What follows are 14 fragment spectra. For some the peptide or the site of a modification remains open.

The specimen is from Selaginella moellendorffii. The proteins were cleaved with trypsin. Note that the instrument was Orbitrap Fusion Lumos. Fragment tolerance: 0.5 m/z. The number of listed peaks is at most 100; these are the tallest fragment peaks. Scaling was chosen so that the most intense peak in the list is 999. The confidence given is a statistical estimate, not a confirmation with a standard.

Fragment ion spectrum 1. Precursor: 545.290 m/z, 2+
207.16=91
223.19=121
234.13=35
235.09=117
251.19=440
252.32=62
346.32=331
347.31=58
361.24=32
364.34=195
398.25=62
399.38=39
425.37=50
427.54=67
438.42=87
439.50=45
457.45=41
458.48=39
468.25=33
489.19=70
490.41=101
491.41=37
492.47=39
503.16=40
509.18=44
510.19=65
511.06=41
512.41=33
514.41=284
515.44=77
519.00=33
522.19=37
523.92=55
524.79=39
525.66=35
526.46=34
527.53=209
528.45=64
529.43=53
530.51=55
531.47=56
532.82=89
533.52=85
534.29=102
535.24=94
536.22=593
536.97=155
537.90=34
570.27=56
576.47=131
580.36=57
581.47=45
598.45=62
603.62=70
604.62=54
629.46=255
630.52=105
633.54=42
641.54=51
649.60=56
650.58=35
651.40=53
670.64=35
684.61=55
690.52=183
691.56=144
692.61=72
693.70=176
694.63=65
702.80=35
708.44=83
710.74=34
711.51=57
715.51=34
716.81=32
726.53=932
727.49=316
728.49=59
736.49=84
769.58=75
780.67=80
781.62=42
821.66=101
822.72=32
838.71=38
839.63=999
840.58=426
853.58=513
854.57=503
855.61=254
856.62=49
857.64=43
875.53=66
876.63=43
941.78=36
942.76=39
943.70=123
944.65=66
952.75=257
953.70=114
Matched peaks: 457.45 y3 +FYK | 514.41 y4 +G | 629.46 y5 +N(deam) | 726.53 y6 +P | 839.63 y7 +L | 952.75 y8 +L | 251.19 b2 +HL | 364.34 b3 +L | 576.47 b5 +PN(deam) | 633.54 b6 +G | 943.70 b8 +FY | 708.44 y6-H2O | 346.32 b3-H2O | 223.19 a2 | 536.22 parent-H2O++ | 515.44 y4 isotope | 630.52 y5 isotope | 727.49 y6 isotope | 840.58 y7 isotope | 944.65 b8 isotope | 953.70 y8 isotope
Suggested sequence: HLLPN(deam)GFYK (confidence 0.99)
Chemical formula: C53H76N12O13

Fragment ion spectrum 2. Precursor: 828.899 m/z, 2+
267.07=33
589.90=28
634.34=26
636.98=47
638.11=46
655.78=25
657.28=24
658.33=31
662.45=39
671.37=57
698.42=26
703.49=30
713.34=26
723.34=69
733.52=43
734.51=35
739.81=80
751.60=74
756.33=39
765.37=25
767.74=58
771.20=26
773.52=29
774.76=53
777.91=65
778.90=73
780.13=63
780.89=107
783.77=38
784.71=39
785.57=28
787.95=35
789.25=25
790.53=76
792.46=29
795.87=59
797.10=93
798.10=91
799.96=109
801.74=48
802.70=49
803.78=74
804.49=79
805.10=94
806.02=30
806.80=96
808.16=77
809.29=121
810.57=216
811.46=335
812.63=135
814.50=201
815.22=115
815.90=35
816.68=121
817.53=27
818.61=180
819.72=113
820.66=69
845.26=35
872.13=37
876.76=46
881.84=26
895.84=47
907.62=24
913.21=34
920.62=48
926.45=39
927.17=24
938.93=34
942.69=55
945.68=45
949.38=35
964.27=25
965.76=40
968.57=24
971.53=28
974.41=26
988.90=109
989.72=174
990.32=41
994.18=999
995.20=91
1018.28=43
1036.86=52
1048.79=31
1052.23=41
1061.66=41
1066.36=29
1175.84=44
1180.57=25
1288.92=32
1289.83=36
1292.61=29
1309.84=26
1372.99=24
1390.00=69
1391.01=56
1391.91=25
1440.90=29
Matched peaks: 818.61 y7 | 267.07 b2 +HE | 1292.61 b11-NH3
Suggested sequence: HETINNETQELEAK with an M+1 precursor (confidence 0.60); else other (confidence 0.40)

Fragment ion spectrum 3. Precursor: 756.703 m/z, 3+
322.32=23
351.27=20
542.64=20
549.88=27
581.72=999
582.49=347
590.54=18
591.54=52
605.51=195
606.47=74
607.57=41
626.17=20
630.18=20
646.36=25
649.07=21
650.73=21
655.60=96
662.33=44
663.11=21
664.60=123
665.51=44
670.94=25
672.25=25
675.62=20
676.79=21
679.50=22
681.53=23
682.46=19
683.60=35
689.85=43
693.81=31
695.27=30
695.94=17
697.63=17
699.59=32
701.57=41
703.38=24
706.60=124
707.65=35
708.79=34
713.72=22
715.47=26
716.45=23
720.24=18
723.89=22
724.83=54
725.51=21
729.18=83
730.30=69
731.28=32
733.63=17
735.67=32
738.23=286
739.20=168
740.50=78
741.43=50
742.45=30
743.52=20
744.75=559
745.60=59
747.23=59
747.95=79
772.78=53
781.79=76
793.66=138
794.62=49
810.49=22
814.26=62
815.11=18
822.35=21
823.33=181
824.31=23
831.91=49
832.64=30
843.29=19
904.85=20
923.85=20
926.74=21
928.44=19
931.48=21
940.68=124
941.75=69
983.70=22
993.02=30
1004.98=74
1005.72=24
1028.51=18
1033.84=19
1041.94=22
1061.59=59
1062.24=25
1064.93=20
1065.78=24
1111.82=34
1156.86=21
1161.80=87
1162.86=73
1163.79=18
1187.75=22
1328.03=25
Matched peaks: 605.51 y5 | 706.60 y6 +T | 793.66 y7 +S | 940.68 y8 +F | 810.49 b7 | 1111.82 b10 +TAE | 664.60 b12++ +SE | 738.23 b13++ +F | 655.60 b12-H2O++ | 729.18 b13-H2O++ | 823.33 b15-H2O++ | 606.47 y5 isotope | 707.65 y6 isotope | 794.62 y7 isotope | 941.75 y8 isotope
Suggested sequence: ALPYHDITAESEFSTPTM(ox)IK with an M+1 precursor (confidence 0.99)
Chemical formula: C101H155N23O34S; Source protein: NADH-ubiquinone oxidoreductase chain 5 (nad5, F2YI94); Position in protein: 502-521

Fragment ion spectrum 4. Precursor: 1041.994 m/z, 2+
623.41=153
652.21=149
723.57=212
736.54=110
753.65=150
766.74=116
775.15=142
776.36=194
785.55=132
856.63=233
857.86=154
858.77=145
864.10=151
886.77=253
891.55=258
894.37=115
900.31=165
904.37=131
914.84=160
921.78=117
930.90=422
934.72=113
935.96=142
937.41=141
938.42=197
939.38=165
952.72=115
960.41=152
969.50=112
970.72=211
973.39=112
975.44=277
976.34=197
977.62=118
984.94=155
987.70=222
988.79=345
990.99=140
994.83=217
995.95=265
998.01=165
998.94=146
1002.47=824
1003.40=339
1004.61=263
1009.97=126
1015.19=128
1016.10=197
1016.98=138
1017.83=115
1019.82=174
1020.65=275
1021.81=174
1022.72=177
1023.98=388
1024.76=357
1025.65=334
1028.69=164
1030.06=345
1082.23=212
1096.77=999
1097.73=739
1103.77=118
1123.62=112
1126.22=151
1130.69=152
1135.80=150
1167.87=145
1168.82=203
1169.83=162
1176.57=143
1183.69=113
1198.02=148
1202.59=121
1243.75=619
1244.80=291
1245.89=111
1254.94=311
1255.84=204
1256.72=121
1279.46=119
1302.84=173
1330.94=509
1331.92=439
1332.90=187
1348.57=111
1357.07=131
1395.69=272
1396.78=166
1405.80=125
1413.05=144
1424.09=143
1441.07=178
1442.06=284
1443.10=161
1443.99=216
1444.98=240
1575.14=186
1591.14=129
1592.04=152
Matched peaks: 723.57 y5 | 886.77 y6 +Y | 1096.77 y8 +PI | 1243.75 y9 +F | 1330.94 y10 +S | 1591.14 y12 +FI | 753.65 b6 | 987.70 b8 +SF | 623.41 b5-NH3 | 736.54 b6-NH3 | 970.72 b8-NH3 | 1444.98 b12-NH3 | 1443.99 y11 or b12-H2O | 1097.73 y8 isotope | 1244.80 y9 isotope | 1331.92 y10 isotope | 1592.04 y12 isotope
Suggested sequence: NYSQFISFPIYTW(diox)QEK (confidence 0.85); else other (confidence 0.15)
Chemical formula: C99H135N21O29

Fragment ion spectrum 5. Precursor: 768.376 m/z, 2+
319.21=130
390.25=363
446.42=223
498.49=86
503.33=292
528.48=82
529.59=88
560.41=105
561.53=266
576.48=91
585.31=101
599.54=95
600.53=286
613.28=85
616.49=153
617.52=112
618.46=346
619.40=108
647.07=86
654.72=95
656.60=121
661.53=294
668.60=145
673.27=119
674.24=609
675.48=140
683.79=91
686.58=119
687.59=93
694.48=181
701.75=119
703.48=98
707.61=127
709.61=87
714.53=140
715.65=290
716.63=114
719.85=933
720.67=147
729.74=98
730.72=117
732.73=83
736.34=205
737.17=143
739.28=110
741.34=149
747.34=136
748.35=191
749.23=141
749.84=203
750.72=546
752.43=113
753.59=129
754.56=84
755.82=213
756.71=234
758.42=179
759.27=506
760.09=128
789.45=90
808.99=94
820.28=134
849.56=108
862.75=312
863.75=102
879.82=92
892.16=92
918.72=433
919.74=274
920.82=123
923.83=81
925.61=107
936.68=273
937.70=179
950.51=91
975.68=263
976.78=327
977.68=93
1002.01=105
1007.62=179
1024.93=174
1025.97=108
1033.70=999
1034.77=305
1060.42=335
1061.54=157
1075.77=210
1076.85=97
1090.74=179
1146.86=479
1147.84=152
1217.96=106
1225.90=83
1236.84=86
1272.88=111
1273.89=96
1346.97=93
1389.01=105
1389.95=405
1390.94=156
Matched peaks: 585.31 y4 | 748.35 y5 +Y | 849.56 y6 +T | 1007.62 y8 +AS | 528.48 b5 | 599.54 b6 +A | 950.51 b9 +STY | 759.27 parent-H2O++
Suggested sequence: SIVLDASTYQFYQ with an M+1 precursor (confidence 0.50); else other (confidence 0.50)

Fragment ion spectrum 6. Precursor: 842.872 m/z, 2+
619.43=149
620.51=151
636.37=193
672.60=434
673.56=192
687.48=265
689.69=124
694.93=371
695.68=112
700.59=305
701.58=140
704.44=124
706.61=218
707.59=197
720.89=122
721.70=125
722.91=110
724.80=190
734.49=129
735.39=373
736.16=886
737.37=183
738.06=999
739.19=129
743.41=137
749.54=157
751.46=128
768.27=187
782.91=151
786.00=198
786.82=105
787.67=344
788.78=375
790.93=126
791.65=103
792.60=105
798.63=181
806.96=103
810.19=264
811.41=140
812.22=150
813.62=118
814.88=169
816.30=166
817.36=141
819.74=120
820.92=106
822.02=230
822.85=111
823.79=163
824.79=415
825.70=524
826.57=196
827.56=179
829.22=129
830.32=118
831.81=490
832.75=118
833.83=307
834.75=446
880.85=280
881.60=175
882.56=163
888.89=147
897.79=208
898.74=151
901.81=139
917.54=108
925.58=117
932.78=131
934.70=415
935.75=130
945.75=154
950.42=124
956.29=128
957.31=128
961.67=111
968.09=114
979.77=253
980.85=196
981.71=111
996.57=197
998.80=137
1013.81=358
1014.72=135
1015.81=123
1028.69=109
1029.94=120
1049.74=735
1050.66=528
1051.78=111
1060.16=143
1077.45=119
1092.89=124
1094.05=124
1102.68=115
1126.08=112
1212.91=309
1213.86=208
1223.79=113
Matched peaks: 672.60 y6 | 787.67 y7 +D | 934.70 y8 +F | 1049.74 y9 +D | 1212.91 y10 +Y | 636.37 b5 | 751.46 b6 +D | 619.43 b5-NH3 | 734.49 b6-NH3 | 996.57 b8-NH3 | 833.83 parent-H2O++ | 673.56 y6 isotope | 935.75 y8 isotope | 1050.66 y9 isotope | 1213.86 y10 isotope
Suggested sequence: N(deam)ENNYDFDPLDVTK (confidence 0.45); else NEN(deam)NYDFDPLDVTK (confidence 0.35); else NENN(deam)YDFDPLDVTK (confidence 0.15)

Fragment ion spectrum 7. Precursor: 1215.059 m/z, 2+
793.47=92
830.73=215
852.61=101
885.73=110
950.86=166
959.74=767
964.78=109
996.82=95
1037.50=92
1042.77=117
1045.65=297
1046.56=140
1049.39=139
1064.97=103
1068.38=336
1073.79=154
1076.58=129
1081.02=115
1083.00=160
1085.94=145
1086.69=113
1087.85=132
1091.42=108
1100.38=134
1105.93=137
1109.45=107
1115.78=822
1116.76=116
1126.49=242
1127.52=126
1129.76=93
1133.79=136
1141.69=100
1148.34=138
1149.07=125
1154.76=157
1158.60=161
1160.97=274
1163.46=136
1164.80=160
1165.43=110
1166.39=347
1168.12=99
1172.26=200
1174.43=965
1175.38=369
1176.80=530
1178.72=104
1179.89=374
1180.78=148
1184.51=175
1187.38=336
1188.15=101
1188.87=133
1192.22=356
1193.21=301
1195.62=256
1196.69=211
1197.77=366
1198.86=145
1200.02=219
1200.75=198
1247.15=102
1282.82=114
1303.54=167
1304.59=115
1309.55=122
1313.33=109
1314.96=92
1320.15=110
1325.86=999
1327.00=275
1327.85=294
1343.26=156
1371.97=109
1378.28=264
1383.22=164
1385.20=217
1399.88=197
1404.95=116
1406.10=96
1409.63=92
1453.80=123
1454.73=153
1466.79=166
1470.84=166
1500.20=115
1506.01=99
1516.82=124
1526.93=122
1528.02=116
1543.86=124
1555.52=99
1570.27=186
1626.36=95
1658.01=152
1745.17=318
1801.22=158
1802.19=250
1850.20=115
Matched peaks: 830.73 y6 | 959.74 y7 +E | 1115.78 y9 +GV | 1325.86 y11 +PI | 1543.86 y12 +W(diox) | 1658.01 y13 +N | 1745.17 y14 +S | 1068.38 y18++ | 1314.96 b11 | 1371.97 b12 +G | 1470.84 b13 +V | 1850.20 b16 +ESY | 1086.69 b9-H2O | 1087.85 b9-NH3 | 1116.76 y9 isotope | 1327.00 y11 isotope
Suggested sequence: FFVGSFSNW(diox)PIGVESYEFER (confidence 0.90)
Chemical formula: C115H153N25O34; Source protein: Amine oxidase domain-containing protein (SELMODRAFT_439136, D8R2P3); Position in protein: 433-452

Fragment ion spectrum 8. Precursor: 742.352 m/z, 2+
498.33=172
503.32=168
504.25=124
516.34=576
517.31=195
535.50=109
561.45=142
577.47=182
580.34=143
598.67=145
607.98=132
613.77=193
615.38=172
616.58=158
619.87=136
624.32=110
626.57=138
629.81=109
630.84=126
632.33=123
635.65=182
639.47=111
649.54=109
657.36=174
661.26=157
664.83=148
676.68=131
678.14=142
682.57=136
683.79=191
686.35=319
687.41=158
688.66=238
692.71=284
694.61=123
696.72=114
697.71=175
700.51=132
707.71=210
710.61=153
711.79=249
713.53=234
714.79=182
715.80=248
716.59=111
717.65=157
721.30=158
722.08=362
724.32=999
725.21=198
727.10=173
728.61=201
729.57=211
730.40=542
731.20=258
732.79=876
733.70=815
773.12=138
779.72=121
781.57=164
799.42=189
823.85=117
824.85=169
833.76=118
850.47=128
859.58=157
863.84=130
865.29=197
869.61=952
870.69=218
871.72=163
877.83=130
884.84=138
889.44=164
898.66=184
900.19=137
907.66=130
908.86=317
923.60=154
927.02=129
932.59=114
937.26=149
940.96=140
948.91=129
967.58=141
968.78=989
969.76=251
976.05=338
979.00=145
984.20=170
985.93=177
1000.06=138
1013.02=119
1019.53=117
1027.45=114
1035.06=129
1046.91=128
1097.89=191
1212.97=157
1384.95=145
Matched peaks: 577.47 y4 | 869.61 y6 +EY | 968.78 y7 +V | 1384.95 y11 | 516.34 b5 | 615.38 b6 +V | 498.33 b5-H2O | 889.44 b8-H2O | 517.31 b5 isotope | 870.69 y6 isotope | 969.76 y7 isotope
Suggested sequence: VGDDEVEYW(diox)IVK (confidence 0.85); else other (confidence 0.15)
Chemical formula: C67H98N14O24

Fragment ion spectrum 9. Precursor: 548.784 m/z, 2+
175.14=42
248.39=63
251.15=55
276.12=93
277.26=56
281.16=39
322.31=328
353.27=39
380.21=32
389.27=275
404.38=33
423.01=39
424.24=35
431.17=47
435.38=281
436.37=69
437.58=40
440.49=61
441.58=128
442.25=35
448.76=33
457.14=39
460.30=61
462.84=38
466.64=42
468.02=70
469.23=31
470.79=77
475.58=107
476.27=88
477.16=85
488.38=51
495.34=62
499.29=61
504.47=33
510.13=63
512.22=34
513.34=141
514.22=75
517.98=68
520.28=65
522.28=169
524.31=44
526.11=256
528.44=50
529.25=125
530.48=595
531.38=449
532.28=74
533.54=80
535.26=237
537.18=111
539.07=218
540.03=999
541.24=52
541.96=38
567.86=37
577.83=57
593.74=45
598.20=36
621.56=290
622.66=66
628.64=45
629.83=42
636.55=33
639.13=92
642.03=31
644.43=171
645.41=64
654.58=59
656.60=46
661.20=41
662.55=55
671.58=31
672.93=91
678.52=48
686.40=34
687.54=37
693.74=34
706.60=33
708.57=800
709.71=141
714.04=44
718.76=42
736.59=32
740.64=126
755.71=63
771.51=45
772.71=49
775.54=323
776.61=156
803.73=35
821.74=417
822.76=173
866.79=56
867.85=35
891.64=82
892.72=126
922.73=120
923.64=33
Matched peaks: 175.14 y1 +R | 322.31 y2 +F | 435.38 y3 +L | 621.56 y4 +W | 708.57 y5 +S | 821.74 y6 +L | 276.12 b2 +GW(diox) | 389.27 b3 +L | 476.27 b4 +S | 662.55 b5 +W | 775.54 b6 +L | 922.73 b7 +F | 644.43 b5-H2O | 540.03 parent-H2O++ | 436.37 y3 isotope | 622.66 y4 isotope | 645.41 b5-H2O isotope | 709.71 y5 isotope | 776.61 b6 isotope | 822.76 y6 isotope | 923.64 b7 isotope
Suggested sequence: GW(diox)LSWLFR (confidence 0.90)
Chemical formula: C54H73N13O12

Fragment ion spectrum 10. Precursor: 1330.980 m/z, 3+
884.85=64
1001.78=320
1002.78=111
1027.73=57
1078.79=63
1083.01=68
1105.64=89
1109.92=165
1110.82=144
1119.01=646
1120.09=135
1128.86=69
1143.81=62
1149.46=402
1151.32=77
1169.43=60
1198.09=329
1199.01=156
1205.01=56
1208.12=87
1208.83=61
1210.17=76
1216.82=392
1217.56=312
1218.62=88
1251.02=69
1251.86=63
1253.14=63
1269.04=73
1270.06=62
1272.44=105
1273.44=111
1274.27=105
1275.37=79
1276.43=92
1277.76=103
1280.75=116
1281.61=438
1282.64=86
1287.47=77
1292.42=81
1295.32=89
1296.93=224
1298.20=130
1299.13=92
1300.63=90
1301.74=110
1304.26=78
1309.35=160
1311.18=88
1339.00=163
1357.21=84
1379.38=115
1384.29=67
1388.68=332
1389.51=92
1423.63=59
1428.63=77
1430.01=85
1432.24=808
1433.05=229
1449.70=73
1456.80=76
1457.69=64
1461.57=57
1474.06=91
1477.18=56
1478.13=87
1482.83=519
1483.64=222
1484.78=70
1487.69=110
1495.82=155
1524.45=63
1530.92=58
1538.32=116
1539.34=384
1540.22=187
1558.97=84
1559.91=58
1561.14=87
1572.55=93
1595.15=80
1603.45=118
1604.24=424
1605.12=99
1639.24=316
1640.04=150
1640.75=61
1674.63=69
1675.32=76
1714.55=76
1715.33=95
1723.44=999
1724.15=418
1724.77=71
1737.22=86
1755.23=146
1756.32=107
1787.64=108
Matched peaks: 1119.01 y21++ | 1216.82 y23++ +PV | 1281.61 y24++ +E | 1339.00 y25++ +D | 1388.68 y26++ +V | 1432.24 y27++ +S | 1482.83 y28++ +T | 1539.34 y29++ +L | 1604.24 y30++ +E | 1639.24 y31++ +A | 1723.44 y33++ +PA | 1149.46 y33+++ | 1210.17 b23++
Suggested sequence: TSLDEPAAELTSVDEPVPAMVEHSEGTPVPQ(deam)EAVQTTK (confidence 0.15); else TSLDEPAAELTSVDEPVPAMVEHSEGTPVPQEAVQ(deam)TTK (confidence 0.10); else other (confidence 0.75)

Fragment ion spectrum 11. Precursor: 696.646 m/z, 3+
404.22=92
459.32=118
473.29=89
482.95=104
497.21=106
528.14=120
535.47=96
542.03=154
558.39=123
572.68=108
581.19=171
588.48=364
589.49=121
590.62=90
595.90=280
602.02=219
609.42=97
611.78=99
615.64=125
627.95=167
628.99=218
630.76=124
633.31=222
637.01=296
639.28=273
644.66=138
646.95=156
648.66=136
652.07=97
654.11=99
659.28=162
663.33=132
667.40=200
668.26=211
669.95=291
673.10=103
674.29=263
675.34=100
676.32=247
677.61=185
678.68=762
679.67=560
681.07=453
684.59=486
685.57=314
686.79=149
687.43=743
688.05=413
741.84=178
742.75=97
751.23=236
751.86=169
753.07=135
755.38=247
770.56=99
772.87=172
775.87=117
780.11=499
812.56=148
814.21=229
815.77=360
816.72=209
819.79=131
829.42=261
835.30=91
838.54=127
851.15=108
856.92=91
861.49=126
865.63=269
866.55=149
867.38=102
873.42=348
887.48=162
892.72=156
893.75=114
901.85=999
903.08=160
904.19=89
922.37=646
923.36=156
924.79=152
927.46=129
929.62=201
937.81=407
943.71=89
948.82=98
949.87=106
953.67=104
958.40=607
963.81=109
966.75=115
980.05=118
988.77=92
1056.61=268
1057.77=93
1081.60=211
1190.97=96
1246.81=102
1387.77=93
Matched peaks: 459.32 y4 | 588.48 y5 +E | 581.19 y10++ | 937.81 y16++ | 637.01 b11++ | 815.77 b14++ +N(deam)LE | 922.37 b16++ +NV | 927.46 b8 or y8-H2O | 589.49 y5 isotope
Suggested sequence: DVSIMHEDESEN(deam)LENVAR (confidence 0.90)
Chemical formula: C84H134N24O36S; Source protein: Phosphotransferase (SELMODRAFT_269299, D8SWF6); Position in protein: 348-365

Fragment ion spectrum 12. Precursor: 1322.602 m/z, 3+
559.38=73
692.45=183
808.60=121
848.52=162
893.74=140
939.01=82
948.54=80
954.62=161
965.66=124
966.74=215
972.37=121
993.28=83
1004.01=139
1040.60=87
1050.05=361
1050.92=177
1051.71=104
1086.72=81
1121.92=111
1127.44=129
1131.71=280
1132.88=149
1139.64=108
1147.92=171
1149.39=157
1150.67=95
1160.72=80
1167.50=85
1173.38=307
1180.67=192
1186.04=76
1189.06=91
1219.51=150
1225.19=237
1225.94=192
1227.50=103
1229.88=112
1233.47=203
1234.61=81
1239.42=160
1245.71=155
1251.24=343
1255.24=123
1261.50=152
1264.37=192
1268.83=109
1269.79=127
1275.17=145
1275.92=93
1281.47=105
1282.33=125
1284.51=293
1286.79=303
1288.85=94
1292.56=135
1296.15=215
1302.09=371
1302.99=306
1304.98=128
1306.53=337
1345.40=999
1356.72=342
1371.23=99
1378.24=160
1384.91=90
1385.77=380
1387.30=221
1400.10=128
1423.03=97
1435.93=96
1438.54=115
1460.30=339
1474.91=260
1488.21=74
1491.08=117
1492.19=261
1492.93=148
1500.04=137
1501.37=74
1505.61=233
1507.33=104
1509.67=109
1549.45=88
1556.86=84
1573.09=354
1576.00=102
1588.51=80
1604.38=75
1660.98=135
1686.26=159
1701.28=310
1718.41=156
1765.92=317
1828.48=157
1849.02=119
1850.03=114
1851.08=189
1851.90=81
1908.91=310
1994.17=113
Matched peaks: 1385.77 y25++ | 1507.33 y28++ +AAT | 1302.09 b24++ | 1387.30 b26++ +VA | 1233.47 b12-H2O | 1378.24 b26-H2O++ | 1234.61 b12-H2O isotope
Suggested sequence: EMVYDPSEAATGMRM(ox)THNHSRAGGVAVDLPYGWVDK with an M+2 precursor (confidence 0.15); else EMVYDPSEAATGM(ox)RMTHNHSRAGGVAVDLPYGWVDK with an M+2 precursor (confidence 0.10); else other (confidence 0.75)

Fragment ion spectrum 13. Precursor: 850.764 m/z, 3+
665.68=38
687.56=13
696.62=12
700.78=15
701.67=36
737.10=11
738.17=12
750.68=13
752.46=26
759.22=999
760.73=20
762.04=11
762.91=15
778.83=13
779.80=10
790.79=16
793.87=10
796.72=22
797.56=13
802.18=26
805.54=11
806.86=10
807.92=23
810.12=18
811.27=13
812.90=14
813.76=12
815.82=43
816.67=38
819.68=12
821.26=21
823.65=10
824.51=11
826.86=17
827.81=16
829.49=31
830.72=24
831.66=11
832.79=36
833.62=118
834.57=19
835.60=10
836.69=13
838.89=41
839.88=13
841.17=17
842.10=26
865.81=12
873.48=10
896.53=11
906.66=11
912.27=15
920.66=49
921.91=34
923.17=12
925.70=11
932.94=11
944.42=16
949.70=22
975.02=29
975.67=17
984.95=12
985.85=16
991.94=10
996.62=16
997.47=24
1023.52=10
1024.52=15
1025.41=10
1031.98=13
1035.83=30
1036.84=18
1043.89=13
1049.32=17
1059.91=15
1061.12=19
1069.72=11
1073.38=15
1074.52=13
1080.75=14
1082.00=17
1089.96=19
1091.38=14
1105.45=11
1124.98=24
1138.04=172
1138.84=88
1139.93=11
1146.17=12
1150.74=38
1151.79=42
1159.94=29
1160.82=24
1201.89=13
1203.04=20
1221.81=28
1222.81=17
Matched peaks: 920.66 y8 | 1035.83 y9 +D | 1150.74 y10 +D | 1221.81 y11 +A | 949.70 b9 | 1159.94 b11 +PL | 665.68 b13++ +GL | 1036.84 y9 isotope | 1160.82 b11 isotope | 1222.81 y11 isotope
Suggested sequence: KIYPGGAFDPLGLADDPDTFAELK (confidence 0.75); else other (confidence 0.25)

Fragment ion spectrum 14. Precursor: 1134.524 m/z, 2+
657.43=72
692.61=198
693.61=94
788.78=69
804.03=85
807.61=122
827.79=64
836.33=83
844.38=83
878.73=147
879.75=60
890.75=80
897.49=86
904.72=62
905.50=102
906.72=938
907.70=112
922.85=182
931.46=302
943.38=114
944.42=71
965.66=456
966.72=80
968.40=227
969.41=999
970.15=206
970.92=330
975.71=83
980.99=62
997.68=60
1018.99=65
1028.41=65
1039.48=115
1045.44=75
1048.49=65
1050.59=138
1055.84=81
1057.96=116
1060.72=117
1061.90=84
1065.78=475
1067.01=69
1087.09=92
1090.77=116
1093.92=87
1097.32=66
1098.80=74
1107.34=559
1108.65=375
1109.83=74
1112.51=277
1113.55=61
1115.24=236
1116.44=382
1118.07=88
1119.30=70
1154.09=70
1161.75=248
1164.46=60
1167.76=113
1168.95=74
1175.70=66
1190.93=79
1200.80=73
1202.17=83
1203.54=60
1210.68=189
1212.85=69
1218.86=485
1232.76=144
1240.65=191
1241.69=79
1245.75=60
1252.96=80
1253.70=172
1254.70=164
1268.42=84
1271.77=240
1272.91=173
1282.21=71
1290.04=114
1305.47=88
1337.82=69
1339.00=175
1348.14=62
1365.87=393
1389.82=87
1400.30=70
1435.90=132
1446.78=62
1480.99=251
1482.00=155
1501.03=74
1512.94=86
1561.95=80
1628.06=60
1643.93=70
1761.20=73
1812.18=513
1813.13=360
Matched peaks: 844.38 y7 | 931.46 y8 +S | 1060.72 y9 +E | 1161.75 y10 +T | 1218.86 y11 +G | 1365.87 y12 +F | 1480.99 y13 +D | 1643.93 y14 +Y | 1812.18 y16 +PA | 906.72 y16++ | 970.92 y17++ +E | 788.78 b7 | 1050.59 b9 +DF | 1337.82 b12 +GTE | 1200.80 y11-H2O | 1190.93 b11-H2O | 1061.90 y9 isotope | 1482.00 y13 isotope | 1813.13 y16 isotope
Suggested sequence: LTLEPAYDFGTESW(diox)SFSASK (confidence 0.65); else other (confidence 0.35)